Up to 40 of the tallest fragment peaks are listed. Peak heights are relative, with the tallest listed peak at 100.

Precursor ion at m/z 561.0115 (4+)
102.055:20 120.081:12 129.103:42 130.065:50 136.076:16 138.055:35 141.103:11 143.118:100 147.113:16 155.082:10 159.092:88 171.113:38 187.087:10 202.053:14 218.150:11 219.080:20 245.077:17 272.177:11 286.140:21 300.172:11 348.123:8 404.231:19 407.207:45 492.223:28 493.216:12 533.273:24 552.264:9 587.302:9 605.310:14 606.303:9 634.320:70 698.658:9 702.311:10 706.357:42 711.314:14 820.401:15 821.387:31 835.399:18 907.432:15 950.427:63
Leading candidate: AM[Oxidation]ETGKDGKEAAESWTEWAK - 0.90
Monoisotopic mass: 2240.0056 Da | Precursor mass error: +5.0 ppm | Share of listed intensity explained: 38%
Peak annotations:
102.055 20 Imm-E
120.081 12 unknown
129.103 42 y1-H2O+
130.065 50 unknown
136.076 16 unknown
138.055 35 unknown
141.103 11 unknown
143.118 100 unknown
147.113 16 y1+
155.082 10 b2-CH4SO+
159.092 88 Imm-W
171.113 38 unknown
187.087 10 unknown
202.053 14 unknown
218.150 11 y2+
219.080 20 b2+
245.077 17 unknown
272.177 11 unknown
286.140 21 unknown
300.172 11 unknown
348.123 8 b3+
404.231 19 y3+
407.207 45 unknown
492.223 28 unknown
493.216 12 unknown
533.273 24 y4+
552.264 9 unknown
587.302 9 unknown
605.310 14 unknown
606.303 9 unknown
634.320 70 y5+
698.658 9 unknown
702.311 10 b14-H2O++
706.357 42 unknown
711.314 14 b14++
820.401 15 y6+
821.387 31 unknown
835.399 18 unknown
907.432 15 y7+
950.427 63 unknown

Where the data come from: Sample conditions: material: tempeh; extract: SDS lysate, S-Trap tryptic peptides. The protease used was trypsin. Instrument: Orbitrap Exploris 480 (fragmentation by HCD).